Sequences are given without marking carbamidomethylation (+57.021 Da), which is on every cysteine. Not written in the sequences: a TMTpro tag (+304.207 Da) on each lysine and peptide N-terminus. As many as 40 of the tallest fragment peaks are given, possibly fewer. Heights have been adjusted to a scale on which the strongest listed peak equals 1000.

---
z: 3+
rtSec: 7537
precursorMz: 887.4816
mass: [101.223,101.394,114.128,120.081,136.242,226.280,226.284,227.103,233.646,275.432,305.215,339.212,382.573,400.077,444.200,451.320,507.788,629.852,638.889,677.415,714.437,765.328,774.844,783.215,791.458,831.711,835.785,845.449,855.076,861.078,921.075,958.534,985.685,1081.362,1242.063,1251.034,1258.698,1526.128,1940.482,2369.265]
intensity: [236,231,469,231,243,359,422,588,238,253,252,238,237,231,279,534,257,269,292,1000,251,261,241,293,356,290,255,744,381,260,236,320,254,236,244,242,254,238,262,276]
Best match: ALY(ph)LIATNGTPELQNPEK, highly likely
Elemental formula: C104[13C]14H193N24[15N]4O38P
Precursor mass error: +4.1 ppm
Intensity explained: 31%
Measured neutral mass: 2659.423 Da
Order not shown by the fragments: A1-L4, A6-T10, P11-Q14, P16-E17
Peaks accounted for:
ion	m/z
y1	451.32
y3	677.42
y3++	339.21
y4	791.46
y8	1258.70
y8++	629.85
b4	845.45
b5	958.53
intact tag	305.22

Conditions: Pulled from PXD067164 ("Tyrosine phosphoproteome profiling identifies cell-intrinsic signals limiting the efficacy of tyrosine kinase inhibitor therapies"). Sampled organism(s): Homo sapiens. Conditions of this sample: material: cultured cancer cells; medium: RPMI-1640 with 10% FBS; extract: phosphotyrosine peptide immunoprecipitation then Fe-NTA enrichment. Proteolytic enzyme: trypsin. The mass spectrometer used was Orbitrap Exploris 480, with HCD as the fragmentation method.